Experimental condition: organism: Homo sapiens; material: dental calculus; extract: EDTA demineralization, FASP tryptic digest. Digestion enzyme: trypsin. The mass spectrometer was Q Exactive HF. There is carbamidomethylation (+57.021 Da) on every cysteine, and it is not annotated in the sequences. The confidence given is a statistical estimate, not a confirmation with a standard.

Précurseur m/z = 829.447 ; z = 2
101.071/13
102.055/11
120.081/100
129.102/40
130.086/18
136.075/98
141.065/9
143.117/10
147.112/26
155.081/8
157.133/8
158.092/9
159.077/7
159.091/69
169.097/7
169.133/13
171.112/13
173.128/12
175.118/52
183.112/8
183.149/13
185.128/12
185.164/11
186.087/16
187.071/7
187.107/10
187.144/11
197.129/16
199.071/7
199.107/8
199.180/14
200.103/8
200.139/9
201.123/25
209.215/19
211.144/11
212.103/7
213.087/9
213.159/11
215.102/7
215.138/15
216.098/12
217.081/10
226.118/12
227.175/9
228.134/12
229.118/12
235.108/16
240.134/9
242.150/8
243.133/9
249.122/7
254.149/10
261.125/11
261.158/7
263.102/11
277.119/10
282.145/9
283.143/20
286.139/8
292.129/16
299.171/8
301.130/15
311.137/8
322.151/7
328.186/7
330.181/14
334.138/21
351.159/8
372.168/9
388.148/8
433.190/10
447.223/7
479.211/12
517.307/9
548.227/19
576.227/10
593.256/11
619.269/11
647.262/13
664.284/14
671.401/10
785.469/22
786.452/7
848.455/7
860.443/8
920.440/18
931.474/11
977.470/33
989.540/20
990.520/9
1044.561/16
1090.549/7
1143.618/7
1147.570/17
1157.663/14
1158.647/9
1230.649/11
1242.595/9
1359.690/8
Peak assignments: a1 (101.071), imm E (102.055), y1-NH3 (158.092), y1 (175.118), b2 (200.103), b3-NH3 (282.145), b3 (299.171), y5 (517.307), y8 (860.443), y9 (931.474), y10 (1044.561), y11 (1143.618), y12 (1230.649), y13 (1359.690)
Candidate peptides:
1. QAVESVLADLDAGTLR	90%
Monoisotopic mass: 1656.8683 Da | Matched intensity: 12% | Bond coverage: 9 of 15 | Measured neutral mass: 1656.879 Da | Order not fixed by the main ion series: Q1-A2, D9-D11, A12-L15